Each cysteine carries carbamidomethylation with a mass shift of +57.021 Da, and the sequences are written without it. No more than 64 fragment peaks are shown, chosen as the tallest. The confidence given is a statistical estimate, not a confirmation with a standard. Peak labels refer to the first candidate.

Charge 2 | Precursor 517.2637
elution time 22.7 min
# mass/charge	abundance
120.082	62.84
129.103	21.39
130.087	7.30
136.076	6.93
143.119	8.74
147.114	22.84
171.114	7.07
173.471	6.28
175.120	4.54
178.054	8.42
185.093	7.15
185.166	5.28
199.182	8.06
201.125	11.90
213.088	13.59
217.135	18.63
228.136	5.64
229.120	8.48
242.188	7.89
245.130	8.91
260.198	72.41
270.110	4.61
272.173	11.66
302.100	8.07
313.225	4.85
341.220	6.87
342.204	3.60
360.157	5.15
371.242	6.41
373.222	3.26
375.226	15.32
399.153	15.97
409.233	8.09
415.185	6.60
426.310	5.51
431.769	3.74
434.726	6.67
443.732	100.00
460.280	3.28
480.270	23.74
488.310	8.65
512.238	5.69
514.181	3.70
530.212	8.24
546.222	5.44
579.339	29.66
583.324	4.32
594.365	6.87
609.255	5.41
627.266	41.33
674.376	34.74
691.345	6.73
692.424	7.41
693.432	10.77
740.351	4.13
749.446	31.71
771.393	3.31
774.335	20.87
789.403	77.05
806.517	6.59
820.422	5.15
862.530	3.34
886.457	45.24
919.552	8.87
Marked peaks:
147.11 → y(1)
260.20 → y(2)
375.23 → y(3)
488.31 → y(4)
674.38 → y(6)
789.40 → y(7)
886.46 → y(8)
443.73 → y(8)++
245.13 → b(2)
360.16 → b(3)
546.22 → b(5)
774.34 → b(7)
129.10 → y(1)-H2O
130.09 → y(1)-NH3
242.19 → y(2)-H2O
771.39 → y(7)-H2O
434.73 → y(8)-H2O++
217.14 → a(2)
185.09 → int PD-CO
213.09 → int PD
270.11 → int PDG
302.10 → int DGE
399.15 → int PDGE
415.19 → int DGEI
512.24 → int PDGEI
627.27 → int PDGEID
120.08 → F immonium
Sequence: FPDGEIDLK
Confidence: 99%
Other contenders: none
Mods: none
Calculated monoisotopic mass: 1032.5128 Da
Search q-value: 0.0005
Organism: Kuenenia stuttgartiensis
Probably co-isolated: DLLVTAFKK/2 at m/z 517.82, with b(2) 229.12, b(3) 342.20, y(5) 594.37, y(6) 693.43, y(7) 806.52

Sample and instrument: The analysed material came from Candidatus Kuenenia stuttgartensis. French press lysis, SEC (Superdex 200, 100 mM ammonium bicarbonate), GAPDH internal standard, DTT/IAA, trypsin digestion, C18 desalting, nano-LC-MS/MS on Orbitrap Fusion, 60 min gradient. Sample details: run type: fraction series; strain: CSTR1; material: cell extract; extract: size exclusion fraction F17 (0.5 mL); fraction: F17. Proteins were subjected to digestion with trypsin. For these measurements the instrument was Orbitrap Fusion and fragmentation was done by HCD.